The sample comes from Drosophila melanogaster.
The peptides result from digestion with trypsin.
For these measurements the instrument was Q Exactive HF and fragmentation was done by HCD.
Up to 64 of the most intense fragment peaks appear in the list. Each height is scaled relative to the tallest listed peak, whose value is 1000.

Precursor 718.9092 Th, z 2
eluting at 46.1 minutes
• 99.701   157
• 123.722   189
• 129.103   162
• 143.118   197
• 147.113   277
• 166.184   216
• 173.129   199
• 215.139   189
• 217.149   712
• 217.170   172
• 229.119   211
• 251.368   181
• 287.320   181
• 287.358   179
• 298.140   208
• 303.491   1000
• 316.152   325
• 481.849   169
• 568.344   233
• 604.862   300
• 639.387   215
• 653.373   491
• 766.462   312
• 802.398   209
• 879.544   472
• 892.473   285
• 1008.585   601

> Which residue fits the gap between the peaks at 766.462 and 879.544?
The gap amounts to 113.082; the matching residue is leucine or isoleucine (L/I) at residue mass 113.084.

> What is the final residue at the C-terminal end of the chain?
Lysine, symbol K.

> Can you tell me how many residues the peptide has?
Residues: 13.

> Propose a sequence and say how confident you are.
LDSIELLHQAAVK
Confidence: 0.99

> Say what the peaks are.
y1-H2O 129.103
y1 147.113
b2 229.119
b3-H2O 298.140
b3 316.152
y11²⁺ 604.862
y6 653.373
y7 766.462
y8 879.544
y9 1008.585

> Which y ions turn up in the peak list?
y1, y6, y7, y8, y9 and y11.